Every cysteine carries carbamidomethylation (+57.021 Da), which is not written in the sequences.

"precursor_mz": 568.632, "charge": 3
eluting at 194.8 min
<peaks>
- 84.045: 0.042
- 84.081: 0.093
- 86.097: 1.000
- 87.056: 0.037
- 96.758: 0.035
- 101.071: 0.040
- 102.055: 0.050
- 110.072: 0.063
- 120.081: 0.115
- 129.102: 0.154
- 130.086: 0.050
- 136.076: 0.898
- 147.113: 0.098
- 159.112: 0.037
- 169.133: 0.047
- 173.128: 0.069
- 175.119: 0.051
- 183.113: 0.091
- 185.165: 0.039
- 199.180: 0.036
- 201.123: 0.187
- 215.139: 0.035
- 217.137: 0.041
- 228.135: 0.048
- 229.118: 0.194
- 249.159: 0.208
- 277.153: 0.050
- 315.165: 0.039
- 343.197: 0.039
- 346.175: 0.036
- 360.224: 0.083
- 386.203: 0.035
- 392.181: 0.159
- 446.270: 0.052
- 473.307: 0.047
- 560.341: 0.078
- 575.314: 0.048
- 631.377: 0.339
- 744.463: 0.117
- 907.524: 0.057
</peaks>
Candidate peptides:
  [Acetyl]-SSLSVQKDELEASIR - tentative
Annotated peaks: 86.097 [imm(L/I)]; 84.081 [imm(K-NH3)]; 446.270 [y4]; 175.119 [y1]; 102.055 [a1]; 575.314 [y5]; 84.045 [imm(E-H2O)]; 101.071 [imm(Q)]; 315.165 [internal-SVQ]
Further peaks fit a co-eluting peptide: LDYIASLNVK, charge 2, m/z 568.32; its peaks: 147.113 [y1]; 229.118 [b2]; 360.224 [y3]; 392.181 [b3]; 473.307 [y4]; 560.341 [y5]; 631.377 [y6]; 744.463 [y7]; 907.524 [y8]

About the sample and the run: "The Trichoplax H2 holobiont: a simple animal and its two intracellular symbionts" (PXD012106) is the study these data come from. This sample is of Trichoplax sp. H2 origin. Conditions of this sample: material: whole animals. The proteins had been digested by trypsin. Fragmentation: HCD; instrument: Q Exactive.